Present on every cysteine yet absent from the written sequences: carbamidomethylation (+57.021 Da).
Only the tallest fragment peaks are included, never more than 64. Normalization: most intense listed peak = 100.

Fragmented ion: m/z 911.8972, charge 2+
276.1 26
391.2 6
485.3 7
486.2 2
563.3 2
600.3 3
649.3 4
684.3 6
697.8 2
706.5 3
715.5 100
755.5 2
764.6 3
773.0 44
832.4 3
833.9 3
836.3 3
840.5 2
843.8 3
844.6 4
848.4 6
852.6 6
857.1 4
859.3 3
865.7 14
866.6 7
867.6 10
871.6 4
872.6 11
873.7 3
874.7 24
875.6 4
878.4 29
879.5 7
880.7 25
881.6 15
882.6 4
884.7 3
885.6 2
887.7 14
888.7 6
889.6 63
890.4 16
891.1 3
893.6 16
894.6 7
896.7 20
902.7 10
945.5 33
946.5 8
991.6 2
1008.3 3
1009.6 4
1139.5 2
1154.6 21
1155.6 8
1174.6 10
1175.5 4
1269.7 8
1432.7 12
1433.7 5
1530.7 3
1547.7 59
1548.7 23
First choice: YDDVRGGDIYYDDTR
Chance of being right: 0.99
Modifications: none
Chemical formula: C78H111N21O30
Precursor mass error: -0.4 ppm
Source protein: Pentacotripeptide-repeat region of PRORP domain-containing protein (Tb03.5L5.360, Q580V1)
Residues: 473-487
Observed mass: 1821.780 Da
Matched peaks: 715.5: y12²⁺ | 1547.7: b13 | 773.0: y13²⁺ | 945.5: y7 | 878.4: b8 | 276.1: y2 | 1548.7: b13 isotope | 1154.6: b10 | 1432.7: b12 | 1174.6: y10 | 946.5: y7 isotope | 1155.6: b10 isotope | 879.5: b8 isotope | 391.2: y3 | 1433.7: b12 isotope | 649.3: b5 | 1175.5: y10 isotope | 832.4: y6 | 1530.7: b13-NH3 | 991.6: b9

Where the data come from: The analysed material came from Trypanosoma brucei brucei TREU927. Sample details: strain: TREU927; material: affinity-purified mitoribosomal small subunit assembly intermediate. For digestion, trypsin was used. Analysis was carried out on LTQ Orbitrap Elite. Fragments were measured at unit resolution, so match them within 0.5 m/z.